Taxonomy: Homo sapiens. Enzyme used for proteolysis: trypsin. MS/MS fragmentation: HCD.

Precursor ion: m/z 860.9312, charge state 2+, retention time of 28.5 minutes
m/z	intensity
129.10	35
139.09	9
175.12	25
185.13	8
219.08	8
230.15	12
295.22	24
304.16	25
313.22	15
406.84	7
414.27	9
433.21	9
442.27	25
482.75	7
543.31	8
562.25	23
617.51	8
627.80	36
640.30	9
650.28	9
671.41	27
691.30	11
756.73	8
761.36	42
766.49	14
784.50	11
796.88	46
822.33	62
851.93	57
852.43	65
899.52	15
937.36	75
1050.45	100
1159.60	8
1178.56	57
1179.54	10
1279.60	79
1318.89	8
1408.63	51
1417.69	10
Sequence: KALETKLDMEEEER, 0.99
Theoretical neutral mass: 1719.8349 Da
Share of listed intensity explained: 87%
Observed mass: 1719.848 Da
Order not shown by the fragments: none
Ions assigned: 175.12 y1; 304.16 y2; 433.21 y3; 562.25 y4; 691.30 y5; 822.33 y6; 937.36 y7; 1050.45 y8; 1178.56 y9; 1279.60 y10; 640.30 y10 2+; 1408.63 y11; 761.36 y12 2+; 796.88 y13 2+; 313.22 b3; 442.27 b4; 543.31 b5; 671.41 b6; 784.50 b7; 899.52 b8; 1159.60 b10; 1417.69 b12; 295.22 b3-H2O; 766.49 b7-H2O; 414.27 a4; 851.93 parent-H2O 2+; 852.43 parent-NH3 2+; 185.13 int AL; 230.15 int TK